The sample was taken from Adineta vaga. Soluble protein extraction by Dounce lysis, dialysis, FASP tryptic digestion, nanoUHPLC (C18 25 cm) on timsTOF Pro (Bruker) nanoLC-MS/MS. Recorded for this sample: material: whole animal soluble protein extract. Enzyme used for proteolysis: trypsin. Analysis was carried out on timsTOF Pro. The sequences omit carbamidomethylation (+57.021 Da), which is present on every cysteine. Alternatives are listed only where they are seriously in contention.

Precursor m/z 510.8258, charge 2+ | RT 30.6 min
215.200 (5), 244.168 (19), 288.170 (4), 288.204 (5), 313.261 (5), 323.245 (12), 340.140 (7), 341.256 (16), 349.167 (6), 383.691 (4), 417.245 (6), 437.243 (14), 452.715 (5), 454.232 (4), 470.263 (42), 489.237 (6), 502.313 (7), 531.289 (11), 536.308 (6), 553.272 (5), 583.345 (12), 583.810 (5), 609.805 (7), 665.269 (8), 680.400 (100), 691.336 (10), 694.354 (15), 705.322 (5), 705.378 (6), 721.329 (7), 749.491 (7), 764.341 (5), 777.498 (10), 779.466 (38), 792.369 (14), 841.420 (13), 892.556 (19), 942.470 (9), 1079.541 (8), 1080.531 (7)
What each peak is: 244.168 y2 +PK, 470.263 y4 +PE, 583.345 y5 +L, 680.400 y6 +P, 779.466 y7 +V, 892.556 y8 +L, 341.256 b3 +KLV, 777.498 b7, 323.245 b3-H2O, 313.261 a3, 749.491 a7, 502.313 p-NH3^2, 437.243 int PLPE
Candidate: KLVPLPEPK (tentative, 50%) or KLVPIPEPK (tentative, 50%)
Leucine and isoleucine cannot be told apart here.
Neutral mass: 1019.637 Da